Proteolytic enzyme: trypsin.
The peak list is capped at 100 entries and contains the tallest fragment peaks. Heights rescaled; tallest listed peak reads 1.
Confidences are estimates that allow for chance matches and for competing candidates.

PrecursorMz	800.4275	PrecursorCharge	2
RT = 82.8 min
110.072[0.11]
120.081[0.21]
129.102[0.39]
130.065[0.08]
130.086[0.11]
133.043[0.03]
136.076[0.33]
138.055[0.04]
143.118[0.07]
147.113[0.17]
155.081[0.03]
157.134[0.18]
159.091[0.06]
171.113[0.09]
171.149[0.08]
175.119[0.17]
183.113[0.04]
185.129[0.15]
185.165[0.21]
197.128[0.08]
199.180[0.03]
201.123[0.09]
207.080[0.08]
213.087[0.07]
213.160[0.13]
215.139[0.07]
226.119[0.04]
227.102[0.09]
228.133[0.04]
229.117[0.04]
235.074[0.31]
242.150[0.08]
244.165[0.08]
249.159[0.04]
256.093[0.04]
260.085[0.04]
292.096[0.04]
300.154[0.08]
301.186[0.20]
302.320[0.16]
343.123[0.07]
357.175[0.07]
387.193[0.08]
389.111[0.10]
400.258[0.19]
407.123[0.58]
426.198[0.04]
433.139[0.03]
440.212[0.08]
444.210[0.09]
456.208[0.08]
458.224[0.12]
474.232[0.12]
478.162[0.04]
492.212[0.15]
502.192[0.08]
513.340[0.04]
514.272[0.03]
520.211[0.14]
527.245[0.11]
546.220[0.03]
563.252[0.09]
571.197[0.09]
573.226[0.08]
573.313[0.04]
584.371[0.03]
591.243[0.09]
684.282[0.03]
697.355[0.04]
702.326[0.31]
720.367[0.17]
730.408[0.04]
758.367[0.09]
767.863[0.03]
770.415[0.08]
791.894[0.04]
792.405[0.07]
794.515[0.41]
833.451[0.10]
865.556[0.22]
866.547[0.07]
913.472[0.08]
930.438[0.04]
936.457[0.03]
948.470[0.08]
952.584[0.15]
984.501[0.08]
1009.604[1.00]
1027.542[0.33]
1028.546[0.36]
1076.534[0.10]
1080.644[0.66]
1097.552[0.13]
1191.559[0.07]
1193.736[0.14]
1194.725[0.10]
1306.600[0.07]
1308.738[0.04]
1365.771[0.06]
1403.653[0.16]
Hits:
1. M[+15.9949]SGDLAGSAPIAIVGPK | 0.65
2. M[+15.9949]SGDIAGSAPIAIVGPK | 0.30
Neutral mass: 1598.840 Da
Peak annotations, taking the likeliest candidate:
- 129.102: y(1)-H2O
- 130.086: y(1)-NH3
- 147.113: y(1)
- 155.081: int GP
- 157.134: int LA-CO
- 185.129: int LA
- 185.165: int IV-CO
- 201.123: int DL-CO
- 207.080: a(2)
- 213.160: int IV
- 229.117: int DL
- 235.074: b(2)
- 242.150: int LAG
- 244.165: y(2)
- 260.085: int SGD
- 292.096: b(3)
- 300.154: int DLA
- 301.186: y(3)
- 343.123: b(4)-CH4SO
- 357.175: int GDLA
- 389.111: b(4)-H2O
- 400.258: y(4)
- 407.123: b(4)
- 456.208: b(5)-CH4SO
- 492.212: a(5)
- 502.192: b(5)-H2O
- 513.340: y(5)
- 520.211: b(5)
- 527.245: b(6)-CH4SO
- 563.252: a(6)
- 573.226: b(6)-H2O
- 584.371: y(6)
- 591.243: b(6)
- 794.515: y(8)
- 865.556: y(9)
- 952.584: y(10)
- 1009.604: y(11)
- 1080.644: y(12)
- 1193.736: y(13)
- 1308.738: y(14)
- 1365.771: y(15)